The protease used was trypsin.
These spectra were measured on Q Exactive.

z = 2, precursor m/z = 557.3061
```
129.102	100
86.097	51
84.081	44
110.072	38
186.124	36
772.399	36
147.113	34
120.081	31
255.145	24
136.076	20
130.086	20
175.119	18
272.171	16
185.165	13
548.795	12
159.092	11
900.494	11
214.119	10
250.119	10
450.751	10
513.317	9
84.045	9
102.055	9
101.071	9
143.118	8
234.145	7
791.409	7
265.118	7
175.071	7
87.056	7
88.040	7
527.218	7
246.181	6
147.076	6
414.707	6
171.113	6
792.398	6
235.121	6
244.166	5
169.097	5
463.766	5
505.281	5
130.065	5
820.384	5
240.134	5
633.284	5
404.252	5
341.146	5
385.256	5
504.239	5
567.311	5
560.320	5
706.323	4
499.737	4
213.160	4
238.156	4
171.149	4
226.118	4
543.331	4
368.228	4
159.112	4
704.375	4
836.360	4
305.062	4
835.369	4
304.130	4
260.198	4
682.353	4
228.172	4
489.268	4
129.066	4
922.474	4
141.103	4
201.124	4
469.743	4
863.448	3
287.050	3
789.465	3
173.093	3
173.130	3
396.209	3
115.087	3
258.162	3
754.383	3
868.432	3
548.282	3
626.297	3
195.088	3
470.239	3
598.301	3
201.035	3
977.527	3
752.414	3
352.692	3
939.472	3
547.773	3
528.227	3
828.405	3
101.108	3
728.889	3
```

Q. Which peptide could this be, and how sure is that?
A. NVKPDQWVK (prob. 99%)

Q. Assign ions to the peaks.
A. 129.102 = y1-H2O; 84.081 = imm(K-NH3); 186.124 = a2; 772.399 = y6; 147.113 = y1; 130.086 = y1-NH3; 548.795 = parent-NH3++; 159.092 = imm(W); 900.494 = y7; 214.119 = b2; 450.751 = y7++; 84.045 = imm(Q-NH3); 101.071 = imm(Q); 87.056 = a1; 88.040 = imm(D); 246.181 = y2; 341.146 = int(PDQ); 560.320 = y4; 682.353 = b6; 228.172 = y2-H2O; 754.383 = y6-H2O; 868.432 = b7; 626.297 = int(PDQWV); 101.108 = imm(K)
Likely co-fragmented peptide: SSFSHYSGLK, 2+, precursor 556.77. Ions: 175.071 = b2; 260.198 = y2; 404.252 = y4; 567.311 = y5; 704.375 = y6; 791.409 = y7